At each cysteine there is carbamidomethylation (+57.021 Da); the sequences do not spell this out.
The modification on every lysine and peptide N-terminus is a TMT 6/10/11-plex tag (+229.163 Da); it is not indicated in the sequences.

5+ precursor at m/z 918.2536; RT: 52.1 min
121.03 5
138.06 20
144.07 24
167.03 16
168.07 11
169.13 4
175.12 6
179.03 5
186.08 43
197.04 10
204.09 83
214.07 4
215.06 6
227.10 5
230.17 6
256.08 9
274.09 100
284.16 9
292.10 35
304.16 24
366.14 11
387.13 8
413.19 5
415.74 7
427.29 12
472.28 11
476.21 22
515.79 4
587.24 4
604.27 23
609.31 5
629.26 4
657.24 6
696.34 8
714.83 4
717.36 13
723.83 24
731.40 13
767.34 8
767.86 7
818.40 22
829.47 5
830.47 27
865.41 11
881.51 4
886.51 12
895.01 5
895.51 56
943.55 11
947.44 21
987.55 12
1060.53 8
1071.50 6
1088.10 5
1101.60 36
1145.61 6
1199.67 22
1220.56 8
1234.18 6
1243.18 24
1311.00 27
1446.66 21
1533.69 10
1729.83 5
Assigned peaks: 175.12 (y(1)); 304.16 (y(2)); 476.21 (y(4)); 604.27 (y(5)); 717.36 (y(6)); 818.40 (y(7)); 947.44 (y(8)); 1060.53 (y(9)); 1220.56 (y(10)); 1446.66 (y(12)); 723.83 (y(12)++); 1533.69 (y(13)); 865.41 (y(15)++); 1071.50 (y(19)++); 731.40 (b(4)); 830.47 (b(5)); 943.55 (b(6)); 1145.61 (b(8)); 895.51 (b(12)++); 987.55 (b(14)++); 1101.60 (b(16)++); 1199.67 (b(18)++); 1243.18 (b(19)++); 587.24 (y(5)-NH3); 714.83 (y(12)-H2O++); 886.51 (b(12)-H2O++); 1234.18 (b(19)-H2O++); 138.06 (HexNAc fragment oxonium); 144.07 (HexNAc fragment oxonium); 168.07 (HexNAc-2H2O oxonium); 186.08 (HexNAc-H2O oxonium); 204.09 (HexNAc oxonium); 274.09 (NeuAc-H2O oxonium); 292.10 (NeuAc oxonium); 366.14 (HexHexNAc oxonium); 657.24 (HexHexNAcNeuAc oxonium); 1311.00 (Y0+++); 227.10 (internal PE); 284.16 (internal PVS); 387.13 (internal PEC); 413.19 (internal PSPM); 609.31 (internal PSPMPV); 629.26 (internal PECLE); 230.17 (whole tag)
Likeliest peptide: CVLEVISDSLSKPSPMPVSPECLETLQGDER with O-linked sugar of composition HexNAc1Hex1NeuAc1 (+656.228 Da) (unlocalised)
Confidence: 90%
Precursor neutral mass: 4586.232 Da

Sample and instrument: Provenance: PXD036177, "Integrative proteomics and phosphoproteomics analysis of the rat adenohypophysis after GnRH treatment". Sample organism: Rattus norvegicus. Recorded for this sample: material: adenohypophysis; multiplexed conditions: negative control and GnRH (gonadorelin) treated. Cleaved with trypsin. For these measurements the instrument was Q Exactive HF and fragmentation was done by HCD.